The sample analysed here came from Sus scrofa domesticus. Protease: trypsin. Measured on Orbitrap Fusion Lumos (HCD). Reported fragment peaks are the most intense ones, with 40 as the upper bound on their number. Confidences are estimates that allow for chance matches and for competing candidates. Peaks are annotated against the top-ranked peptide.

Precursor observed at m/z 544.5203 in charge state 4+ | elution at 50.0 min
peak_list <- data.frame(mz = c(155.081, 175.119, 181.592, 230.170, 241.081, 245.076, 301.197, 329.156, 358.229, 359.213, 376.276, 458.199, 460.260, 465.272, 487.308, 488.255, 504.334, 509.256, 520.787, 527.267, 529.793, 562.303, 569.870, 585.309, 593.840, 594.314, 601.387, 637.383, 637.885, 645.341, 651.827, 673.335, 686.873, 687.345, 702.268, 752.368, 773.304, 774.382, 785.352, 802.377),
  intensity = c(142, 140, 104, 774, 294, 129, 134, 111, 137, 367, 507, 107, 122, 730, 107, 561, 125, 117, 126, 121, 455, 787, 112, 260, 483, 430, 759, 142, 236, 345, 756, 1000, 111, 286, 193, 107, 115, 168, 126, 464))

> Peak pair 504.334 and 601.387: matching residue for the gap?
Taking the difference yields 97.053, in agreement with proline (P), residue mass 97.053.

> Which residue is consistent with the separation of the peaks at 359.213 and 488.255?
Here the gap is 129.042, a match for glutamate (E) with its residue mass of 129.043.

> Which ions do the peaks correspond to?
230.17: cleaved tag | 245.08: int DE | 301.20: y3(2+) | 329.16: int GRD | 359.21: b1 | 376.28: y1 | 458.20: int EGRD | 460.26: a2 | 465.27: y6(2+) | 487.31: y2-17 | 488.26: b2 | 504.33: y2 | 520.79: y7-18(2+) | 527.27: b3-18 | 529.79: y7(2+) | 585.31: y8-18(2+) | 594.31: y8(2+) | 601.39: y3 | 645.34: a4 | 651.83: y9(2+) | 673.34: b4 | 687.35: y10(2+) | 774.38: a5 | 785.35: b5-17 | 802.38: b5

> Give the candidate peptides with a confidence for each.
(tmt)-EEGQEADEEGRDPQK(tmt) (confidence 99%)

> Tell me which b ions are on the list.
b1, b2, b4 and b5.

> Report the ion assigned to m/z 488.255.
Ion: b2. m/z: 488.255. Corresponds to the first 2 residues (EE), charge 1+.

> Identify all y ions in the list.
y1, y2, y3, y6, y7, y8, y9 and y10.

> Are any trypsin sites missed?
missed=1; after R11.